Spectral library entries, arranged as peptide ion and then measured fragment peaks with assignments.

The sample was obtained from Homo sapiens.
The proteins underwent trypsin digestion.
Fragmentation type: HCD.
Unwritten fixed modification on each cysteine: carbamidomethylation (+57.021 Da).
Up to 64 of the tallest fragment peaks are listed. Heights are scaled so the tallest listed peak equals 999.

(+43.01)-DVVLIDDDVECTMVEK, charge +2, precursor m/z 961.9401
120.081 59
129.102 99 y1-H2O
130.086 88 y1-NH3
143.117 55
147.113 134 y1
169.133 33
175.119 33
199.143 38 VV internal
199.180 54
200.139 60
201.123 49 ID-CO internal
213.159 49 VL internal
215.139 234
228.134 43
229.118 53 ID internal
230.113 91 a2
240.097 49 b2-H2O
243.133 34
258.108 812 b2
258.144 86 y2-H2O
260.196 49
276.155 96 y2
285.155 128
312.155 39
314.170 55
329.182 106 a3
344.145 35 IDD internal
346.087 49 DDD internal
356.164 49
357.177 999 b3
370.245 53
373.117 38
375.223 86 y3
393.126 50 CTM internal
398.240 72
456.318 70
459.173 42 IDDD internal
470.261 310 b4
471.171 36
506.265 81 y4
554.224 78
558.242 35
572.248 46
574.198 86
583.347 38 b5
589.303 56 y5-H2O
607.311 98 y5
612.353 34
621.240 34
648.339 37
752.314 101
753.326 39
767.346 70 y6
807.442 37
808.449 53
896.383 93 y7
948.310 36
995.462 53 y8
1110.493 46 y9
1225.515 67 y10
1322.539 57 y11-H2O
1340.531 215 y11
1453.613 171 y12
1566.694 86 y13
Estimated probability: 99%

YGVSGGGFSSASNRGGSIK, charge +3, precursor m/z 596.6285
110.072 53
116.071 42
119.049 43
120.081 138 F immonium
127.087 109
129.103 149 y1-H2O
130.086 67 y1-NH3
136.076 621 Y immonium
143.082 61
147.113 150 y1
148.076 43
153.066 36
155.082 93
157.098 42 GV internal
159.113 57 VS-CO internal
171.077 39
179.049 65
187.108 59 VS internal
193.098 114 a2
198.088 135
216.099 45
219.080 44
221.093 443 b2
226.119 42 GVS-H2O internal
244.130 71 GVS internal
259.105 46 SGGG internal
275.139 36
276.102 119
291.146 34
299.136 121
320.161 59 b3
363.167 57
378.178 76
381.177 63
386.168 79
406.173 43
495.257 49
522.257 39
532.281 118 y11++
560.248 43 b7-H2O
605.814 41 y12++
634.325 83 y13++
662.834 180 y14++
691.346 416 y15++
725.856 110 y16-H2O++
731.416 40 y7
734.861 999 y16++
784.396 97 y17++
804.374 205
812.906 233 y18++
818.451 124 y8
889.487 111 y9
941.525 58
974.482 46
976.517 201 y10
1038.574 36
1045.537 35 y11-H2O
1046.527 39 y11-NH3
1063.551 290 y11
1122.494 42
1209.522 42
1210.621 34 y12
1294.612 39
1322.609 50
Estimated probability: 99%

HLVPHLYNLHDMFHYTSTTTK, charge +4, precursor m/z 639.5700
110.071 618 H immonium
120.081 420 F immonium
129.102 160 y1-H2O
130.065 98
130.086 125 y1-NH3
136.075 344 Y immonium
147.113 205 y1
155.081 101
173.092 485
175.119 112
201.086 832
203.118 480
223.154 157 a2
240.134 230
251.121 461
251.149 332 b2
258.144 193
272.123 657
276.166 130
278.672 164
279.116 176
292.668 410 b5++
315.165 108
332.207 152 b3-H2O
343.160 126
349.210 223 y3
371.228 161
388.254 102
444.215 151
447.566 96
487.761 100 b8++
517.299 147
530.296 213
537.254 102
576.294 132
584.329 152 b5
616.310 135
630.297 212
642.338 124
670.342 125 b11++
687.807 109
729.372 165
730.371 186
731.365 103
734.830 120 y12++
736.017 129 y18+++
736.346 264 b18+++
738.323 374
777.452 210
792.353 108
793.350 115
801.391 209 y7
819.857 999
834.470 679
842.454 190 b7-H2O
843.459 211
848.892 160
885.367 177
906.428 129
929.924 143 y15++
935.518 786
938.460 102 y8
1006.554 348
1077.589 499
Estimated probability: 99%

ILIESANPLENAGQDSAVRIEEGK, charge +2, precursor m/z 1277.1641
183.149 83
199.180 361 a2
204.134 84 y2
227.175 916 b2
243.133 207 IE internal
270.108 64
273.118 61 SAN internal
312.155 90 IES-H2O internal
330.165 151 IES internal
333.176 84 y3
340.185 96 PLE internal
340.258 227 b3
356.217 177 LIE internal
367.233 194
383.191 143
384.150 66
401.201 92 IESA internal
402.161 90 ESAN internal
425.239 78
443.249 102 LIES internal
454.228 111 NPLE internal
462.217 91 y4
469.300 166 b4
480.317 100
496.275 219
497.234 59
514.286 152
515.243 115
525.265 78 PLENA internal
538.322 66 b5-H2O
556.332 85 b5
575.301 63 y5
609.360 109 b6-H2O
627.371 99 b6
628.327 97
696.392 66
731.402 198 y6
741.414 149 b7
825.369 65
830.473 67 y7
838.466 62 b8
898.444 98 y17-NH3++
901.509 83 y8
906.955 368 y17++
963.977 109 y18++
988.539 567 y9
1043.014 66 y20++
1103.567 120 y10
1164.073 85 y22++
1288.646 413 y12
1359.682 298 y13
1456.690 87 y14-NH3
1473.724 521 y14
1584.755 88 y15-H2O
1602.767 310 y15
1609.775 60
1684.806 79
1715.850 93 y16
1794.885 94 y17-H2O
1795.885 185 y17-NH3
1812.902 999 y17
1909.925 68 y18-NH3
1926.944 242 y18
1997.974 63 y19
Estimated probability: 99%

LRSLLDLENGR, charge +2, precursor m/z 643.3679
102.056 47 E immonium
110.072 56
112.087 66 R-NH3 immonium
113.071 28
115.087 49
120.081 101
129.103 62
136.076 133
147.113 50
158.093 121 y1-NH3
160.898 61
160.906 70
175.119 209 y1
185.093 23
201.124 71 SL internal
209.945 143
215.114 54 y2-NH3
232.141 24 y2
243.134 35 LE internal
249.160 27
253.166 320 b2-NH3
270.193 125 b2
270.582 25
270.718 24
277.155 23
312.132 45
322.188 23
329.158 105 y3-NH3
340.199 93 b3-NH3
346.184 271 y3
355.199 26
453.284 49 b4-NH3
475.228 72 y4
571.284 26 y5-NH3
578.310 46 y10-NH3++
583.394 93 b5
586.823 66 y10++
588.310 937 y5
600.420 52
613.351 23
613.845 22
622.353 43
625.847 120
626.437 52
634.360 215 prec-H2O++
634.858 277 prec-NH3++
635.352 65
686.314 26 y6-NH3
698.421 999 b6
703.339 246 y6
728.897 23
811.505 140 b7
816.421 197 y7
912.551 70 a8
929.508 138 y8
940.548 328 b8
988.503 45
998.526 51 y9-H2O
1016.539 574 y9
1054.591 95 b9
1083.613 43 a10
1111.610 95 b10
1129.631 90
1155.611 58 y10-NH3
Estimated probability: 99%